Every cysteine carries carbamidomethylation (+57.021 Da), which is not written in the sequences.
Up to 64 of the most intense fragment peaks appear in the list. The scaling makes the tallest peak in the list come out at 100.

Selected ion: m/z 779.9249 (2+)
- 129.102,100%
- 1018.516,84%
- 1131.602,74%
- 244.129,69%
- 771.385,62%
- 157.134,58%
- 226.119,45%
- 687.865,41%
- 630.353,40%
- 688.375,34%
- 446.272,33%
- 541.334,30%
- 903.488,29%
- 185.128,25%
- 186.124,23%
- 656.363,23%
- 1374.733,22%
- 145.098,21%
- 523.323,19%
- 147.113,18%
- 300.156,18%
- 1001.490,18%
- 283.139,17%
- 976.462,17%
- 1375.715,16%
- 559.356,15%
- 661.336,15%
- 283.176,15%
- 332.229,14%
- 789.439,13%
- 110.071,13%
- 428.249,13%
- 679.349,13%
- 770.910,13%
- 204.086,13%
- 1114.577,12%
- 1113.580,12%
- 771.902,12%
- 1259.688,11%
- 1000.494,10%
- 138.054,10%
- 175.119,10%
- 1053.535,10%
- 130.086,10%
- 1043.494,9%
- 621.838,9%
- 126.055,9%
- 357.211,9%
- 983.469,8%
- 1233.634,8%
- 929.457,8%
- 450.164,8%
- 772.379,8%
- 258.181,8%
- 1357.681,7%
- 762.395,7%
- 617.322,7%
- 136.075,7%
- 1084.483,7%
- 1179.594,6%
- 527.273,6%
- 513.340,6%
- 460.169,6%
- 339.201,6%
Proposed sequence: AIDKLDNTEINGKK, probability 99%
Molecular formula: C66H115N19O24 | Calculated monoisotopic mass: 1557.8362 Da | Error: -0.6 ppm | Measured neutral mass: 1557.835 Da | Order not fixed by the main ion series: A1-I2, T8-E9, G12-K13
Peaks accounted for: 147.113 [y1+ +K]; 332.229 [y3+ +GK]; 446.272 [y4+ +N]; 559.356 [y5+ +I]; 789.439 [y7+ +TE]; 903.488 [y8+ +N]; 1018.516 [y9+ +D]; 1131.602 [y10+ +L]; 1259.688 [y11+ +K]; 630.353 [y11++]; 1374.733 [y12+ +D]; 687.865 [y12++]; 185.128 [b2+ +AI]; 300.156 [b3+ +D]; 428.249 [b4+ +K]; 541.334 [b5+ +L]; 656.363 [b6+ +D]; 1000.494 [b9+ +NTE]; 1113.580 [b10+ +I]; 129.102 [y1-H2O+]; 130.086 [y1-NH3+]; 258.181 [y2-NH3+]; 1001.490 [y9-NH3+]; 1114.577 [y10-NH3+]; 621.838 [y11-NH3++]; 679.349 [y12-NH3++]; 523.323 [b5-H2O+]; 983.469 [b9-NH3+]; 157.134 [a2+]; 513.340 [a5+]; 186.124 [int. GK]; 244.129 [int. DK]; 357.211 [int. IDK]; 460.169 [int. DNTE]

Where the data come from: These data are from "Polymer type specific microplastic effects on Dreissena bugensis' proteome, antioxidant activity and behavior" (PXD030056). Sample: Dreissena rostriformis bugensis. The sample: material: digestive gland. Enzyme used for proteolysis: trypsin. Instrument used: Q Exactive HF-X.